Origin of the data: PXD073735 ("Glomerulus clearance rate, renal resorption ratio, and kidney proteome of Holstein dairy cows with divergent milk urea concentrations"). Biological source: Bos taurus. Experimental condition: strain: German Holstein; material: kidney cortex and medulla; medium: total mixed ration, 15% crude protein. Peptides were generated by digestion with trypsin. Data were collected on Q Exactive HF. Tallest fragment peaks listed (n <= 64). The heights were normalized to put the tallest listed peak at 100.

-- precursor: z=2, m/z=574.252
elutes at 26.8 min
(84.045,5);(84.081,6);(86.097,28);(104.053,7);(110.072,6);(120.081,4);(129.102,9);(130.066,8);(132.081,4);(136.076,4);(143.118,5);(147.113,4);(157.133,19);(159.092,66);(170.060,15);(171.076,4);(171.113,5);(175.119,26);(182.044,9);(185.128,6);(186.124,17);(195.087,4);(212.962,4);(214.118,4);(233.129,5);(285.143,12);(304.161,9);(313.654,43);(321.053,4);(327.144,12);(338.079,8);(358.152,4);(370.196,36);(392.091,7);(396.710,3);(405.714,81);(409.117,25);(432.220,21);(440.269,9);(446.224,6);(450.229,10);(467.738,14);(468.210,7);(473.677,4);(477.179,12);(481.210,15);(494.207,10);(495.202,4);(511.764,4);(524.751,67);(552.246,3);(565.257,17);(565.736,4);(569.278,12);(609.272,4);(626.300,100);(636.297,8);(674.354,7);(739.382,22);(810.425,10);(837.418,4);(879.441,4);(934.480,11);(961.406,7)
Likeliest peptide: WC[+47.9847]AIGHQER
Reliability: high, 90%
Modified residues: trioxidation on C2
Formula: C47H70N16O16S
Theoretical neutral mass: 1146.4876 Da
Share of listed intensity explained: 64%
Bond coverage: 8 of 8
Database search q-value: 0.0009
Observed mass: 1146.489 Da
Stretches of unproven order: none
Labelled peaks: imm E-H2O 84.045; imm L/I 86.097; imm H 110.072; internal-IG-CO 143.118; internal-AI-CO 157.133; imm W 159.092; internal-IG 171.113; y1 175.119; internal-AI 185.128; internal-GH 195.087; y4²⁺ 285.143; y2 304.161; y5²⁺ 313.654; b2 338.079; y6²⁺ 370.196; y7-H2O²⁺ 396.710; y7²⁺ 405.714; b3 409.117; y3 432.220; y8²⁺ 481.210; y4-NH3 552.246; precursor-NH3²⁺ 565.736; y4 569.278; y5-NH3 609.272; y5 626.300; y6 739.382; y7 810.425; y8 961.406